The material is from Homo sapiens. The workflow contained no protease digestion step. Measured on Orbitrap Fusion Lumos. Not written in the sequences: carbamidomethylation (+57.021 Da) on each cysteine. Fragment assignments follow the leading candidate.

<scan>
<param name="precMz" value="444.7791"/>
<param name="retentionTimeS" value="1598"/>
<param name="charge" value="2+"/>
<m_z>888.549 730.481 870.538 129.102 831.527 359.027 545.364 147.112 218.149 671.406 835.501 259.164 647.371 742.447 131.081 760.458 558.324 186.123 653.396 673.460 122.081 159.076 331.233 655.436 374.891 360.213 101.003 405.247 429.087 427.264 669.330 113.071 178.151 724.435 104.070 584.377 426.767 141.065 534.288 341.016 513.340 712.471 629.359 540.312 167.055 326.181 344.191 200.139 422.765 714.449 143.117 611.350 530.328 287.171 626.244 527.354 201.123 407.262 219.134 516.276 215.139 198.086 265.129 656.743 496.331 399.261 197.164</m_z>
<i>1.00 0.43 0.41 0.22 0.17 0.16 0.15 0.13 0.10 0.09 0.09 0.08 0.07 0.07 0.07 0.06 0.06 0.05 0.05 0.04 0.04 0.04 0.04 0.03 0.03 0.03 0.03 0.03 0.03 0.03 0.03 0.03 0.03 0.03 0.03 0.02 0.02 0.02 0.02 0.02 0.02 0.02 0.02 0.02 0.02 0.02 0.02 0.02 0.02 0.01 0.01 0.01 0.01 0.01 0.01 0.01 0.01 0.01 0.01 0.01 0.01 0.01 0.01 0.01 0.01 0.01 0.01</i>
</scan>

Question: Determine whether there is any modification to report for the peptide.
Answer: Negative.

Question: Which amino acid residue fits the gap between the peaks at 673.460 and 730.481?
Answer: The residue mass of glycine (G) is 57.021, which matches the gap of 57.021.

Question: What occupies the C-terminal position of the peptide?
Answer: It is lysine (K).

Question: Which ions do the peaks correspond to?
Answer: 147.112 -> y1 +K | 218.149 -> y2 +A | 331.233 -> y3 +L | 545.364 -> y5 +TL | 673.460 -> y6 +K | 730.481 -> y7 +G | 831.527 -> y8 +T | 159.076 -> b2 +GT | 344.191 -> b4 +GK | 558.324 -> b6 +TL | 671.406 -> b7 +L | 742.447 -> b8 +A | 129.102 -> y1-H2O | 200.139 -> y2-H2O | 201.123 -> y2-NH3 | 527.354 -> y5-H2O | 712.471 -> y7-H2O | 407.262 -> y8-H2O^2+ | 141.065 -> b2-H2O | 198.086 -> b3-H2O | 326.181 -> b4-H2O | 540.312 -> b6-H2O | 653.396 -> b7-H2O | 724.435 -> b8-H2O | 131.081 -> a2 | 530.328 -> a6 | 714.449 -> a8 | 888.549 -> prec | 287.171 -> internal-TGK | 399.261 -> internal-TLLA

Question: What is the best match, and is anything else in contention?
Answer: GTGKTLLAK
Probability correct: 0.99
Lower-ranked matches: none found

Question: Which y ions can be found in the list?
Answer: y1, y2, y3, y5, y6, y7 and y8.

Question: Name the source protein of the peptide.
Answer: Peroxisomal ATPase PEX6 (PEX6, Q13608), residues 747 to 755 (shared; other genes: 4).

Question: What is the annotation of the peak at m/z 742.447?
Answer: Ion b8 is the peak at m/z 742.447: the first 8 residues (GTGKTLLA), charge 1+.